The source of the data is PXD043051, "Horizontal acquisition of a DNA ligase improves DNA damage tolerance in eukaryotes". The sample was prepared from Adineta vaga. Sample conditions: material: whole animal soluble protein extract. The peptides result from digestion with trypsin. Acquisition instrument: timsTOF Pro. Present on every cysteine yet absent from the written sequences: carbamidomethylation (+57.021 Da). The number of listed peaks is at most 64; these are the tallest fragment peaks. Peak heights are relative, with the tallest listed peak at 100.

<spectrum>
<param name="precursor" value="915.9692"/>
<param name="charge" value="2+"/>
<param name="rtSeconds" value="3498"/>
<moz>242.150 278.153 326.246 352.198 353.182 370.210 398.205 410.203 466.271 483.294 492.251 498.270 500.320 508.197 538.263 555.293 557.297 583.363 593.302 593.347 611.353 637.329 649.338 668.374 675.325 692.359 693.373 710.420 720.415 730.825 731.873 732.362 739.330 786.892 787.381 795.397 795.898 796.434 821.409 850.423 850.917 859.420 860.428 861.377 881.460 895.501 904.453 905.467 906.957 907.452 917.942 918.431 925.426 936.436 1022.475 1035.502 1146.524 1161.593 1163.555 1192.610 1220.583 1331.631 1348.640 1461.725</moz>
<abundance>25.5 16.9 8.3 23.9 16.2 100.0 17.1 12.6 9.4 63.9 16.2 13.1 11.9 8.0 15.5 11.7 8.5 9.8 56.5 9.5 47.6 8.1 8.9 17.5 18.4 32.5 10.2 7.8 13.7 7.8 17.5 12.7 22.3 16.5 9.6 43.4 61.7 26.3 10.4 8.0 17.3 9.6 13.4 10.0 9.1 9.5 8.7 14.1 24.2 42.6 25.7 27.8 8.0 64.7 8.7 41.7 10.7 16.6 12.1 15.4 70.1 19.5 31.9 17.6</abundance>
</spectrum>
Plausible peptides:
  IQQLQGQVDDVTEVMK, 99%
Mods: none; Formula: C77H131N21O28S; Calculated monoisotopic mass: 1829.9193 Da; Precursor error: +2.5 ppm; Matched intensity: 63%; Cleavages seen: 10 of 15; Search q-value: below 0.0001; Stretches of unproven order: D10-V14, M15-K16
Ions assigned:
m/z 278.15: y2+ +MK
m/z 821.41: y7+
m/z 936.44: y8+ +D
m/z 1035.50: y9+ +V
m/z 1163.56: y10+ +Q
m/z 1220.58: y11+ +G
m/z 1348.64: y12+ +Q
m/z 1461.73: y13+ +L
m/z 795.40: y14++ +Q
m/z 859.42: y15++ +Q
m/z 242.15: b2+ +IQ
m/z 370.21: b3+ +Q
m/z 483.29: b4+ +L
m/z 611.35: b5+ +Q
m/z 668.37: b6+ +G
m/z 796.43: b7+ +Q
m/z 895.50: b8+ +V
m/z 918.43: y8-H2O+
m/z 786.89: y14-NH3++
m/z 850.42: y15-H2O++
m/z 850.92: y15-NH3++
m/z 352.20: b3-H2O+
m/z 353.18: b3-NH3+
m/z 466.27: b4-NH3+
m/z 593.35: b5-H2O+
m/z 906.96: precursor-H2O++
m/z 907.45: precursor-NH3++
m/z 498.27: int(QQLQ)
m/z 795.90: y14++ iso1